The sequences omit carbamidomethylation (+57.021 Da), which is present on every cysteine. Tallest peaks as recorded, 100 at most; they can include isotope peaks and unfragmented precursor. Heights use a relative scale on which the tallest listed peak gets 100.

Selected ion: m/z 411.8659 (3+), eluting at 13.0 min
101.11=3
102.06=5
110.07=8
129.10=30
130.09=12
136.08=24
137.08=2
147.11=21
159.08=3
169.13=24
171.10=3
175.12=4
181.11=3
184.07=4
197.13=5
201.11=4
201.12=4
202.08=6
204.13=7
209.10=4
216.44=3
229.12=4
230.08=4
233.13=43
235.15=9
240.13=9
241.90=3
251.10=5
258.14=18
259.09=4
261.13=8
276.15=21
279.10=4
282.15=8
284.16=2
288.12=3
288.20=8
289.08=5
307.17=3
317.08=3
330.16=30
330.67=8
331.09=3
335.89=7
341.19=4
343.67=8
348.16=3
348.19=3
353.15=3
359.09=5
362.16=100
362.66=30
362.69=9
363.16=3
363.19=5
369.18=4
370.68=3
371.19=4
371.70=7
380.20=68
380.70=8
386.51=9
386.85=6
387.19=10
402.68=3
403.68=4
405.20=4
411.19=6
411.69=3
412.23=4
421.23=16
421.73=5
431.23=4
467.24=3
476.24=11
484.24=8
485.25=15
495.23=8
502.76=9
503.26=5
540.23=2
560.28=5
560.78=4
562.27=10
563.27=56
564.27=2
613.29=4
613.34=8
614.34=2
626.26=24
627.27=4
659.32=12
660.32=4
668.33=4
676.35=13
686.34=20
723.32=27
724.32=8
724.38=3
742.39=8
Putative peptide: NDYVEKGSHGK (very strong, 99%)
Modifications: none | Elemental formula: C52H80N16O19 | Calculated monoisotopic mass: 1232.5786 Da | Mass error: -2.2 ppm | Backbone bonds with an ion: 10 of 10 | Organism: Bos taurus | Observed mass: 1232.576 Da | Residues whose order the peaks leave open: none
Fragment ions: y1-H2O 129.10, Imm-Y 136.08, y1 147.11, y8 2+ 421.23, y5 485.25, y1-NH3 130.09, y7-H2O 2+ 362.69, y9 2+ 502.76, y6 613.34, Imm-H 110.07, y7 742.39, y7 2+ 371.70, y2 204.13, a2 202.08, y7-H2O 2+ 13C 363.19, Imm-E 102.06, y8 2+ 13C 421.73, y10 2+ 560.28, y9 2+ 13C 503.26, b7 2+ 403.68, b2 230.08, y3 341.19, y10 2+ 13C 560.78, y5-H2O 467.24, y3 2+ 171.10, y6 2+ 307.17, Imm-K 101.11, y7-H2O 724.38, Imm-Y 13C 137.08, y6 13C 614.34

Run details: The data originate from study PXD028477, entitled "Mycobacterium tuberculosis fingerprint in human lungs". The study covers Homo sapiens and Mycobacterium tuberculosis H37Rv. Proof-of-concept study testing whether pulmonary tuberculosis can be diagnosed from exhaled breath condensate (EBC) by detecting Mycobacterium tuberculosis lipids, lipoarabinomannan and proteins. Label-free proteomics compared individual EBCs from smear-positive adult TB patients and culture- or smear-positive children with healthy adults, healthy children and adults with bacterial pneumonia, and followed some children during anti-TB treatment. Digestion of the proteins employed trypsin. Instrument of acquisition: Q Exactive HF-X.